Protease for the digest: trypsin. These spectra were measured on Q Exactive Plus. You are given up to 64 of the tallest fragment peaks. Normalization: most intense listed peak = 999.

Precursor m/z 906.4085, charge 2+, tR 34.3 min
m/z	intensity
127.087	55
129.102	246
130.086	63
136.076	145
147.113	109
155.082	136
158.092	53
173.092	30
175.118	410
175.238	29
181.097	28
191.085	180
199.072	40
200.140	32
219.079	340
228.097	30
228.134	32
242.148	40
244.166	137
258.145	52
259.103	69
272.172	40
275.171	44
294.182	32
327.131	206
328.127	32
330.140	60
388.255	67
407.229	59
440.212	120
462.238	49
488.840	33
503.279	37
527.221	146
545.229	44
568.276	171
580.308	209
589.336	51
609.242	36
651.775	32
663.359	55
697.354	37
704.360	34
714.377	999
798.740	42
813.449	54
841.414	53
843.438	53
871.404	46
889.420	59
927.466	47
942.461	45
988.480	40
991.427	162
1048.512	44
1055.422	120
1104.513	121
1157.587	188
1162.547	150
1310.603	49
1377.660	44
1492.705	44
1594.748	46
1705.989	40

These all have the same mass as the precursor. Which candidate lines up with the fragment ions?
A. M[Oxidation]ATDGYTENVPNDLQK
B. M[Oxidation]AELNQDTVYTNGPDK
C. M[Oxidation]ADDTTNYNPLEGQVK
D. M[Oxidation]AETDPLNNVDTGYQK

M[Oxidation]ATDGYTENVPNDLQK, candidate A. Matched b and y ions by option: 10 for A, 2 for B, 2 for C and 3 for D.

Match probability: 99%
Peak annotations:
| m/z | ion |
|---|---|
| 129.10 | y1-H2O |
| 130.09 | y1-NH3 |
| 136.08 | imm Y |
| 147.11 | y1 |
| 155.08 | b2-CH4SO |
| 191.09 | a2 |
| 219.08 | b2 |
| 258.15 | y2-NH3 |
| 275.17 | y2 |
| 327.13 | int PND |
| 388.26 | y3 |
| 440.21 | int ENVP |
| 503.28 | y4 |
| 568.28 | int PNDLQ |
| 697.35 | y6-NH3 |
| 714.38 | y6 |
| 813.45 | y7 |
| 1157.59 | y10 |
| 1377.66 | y12 |
| 1492.71 | y13 |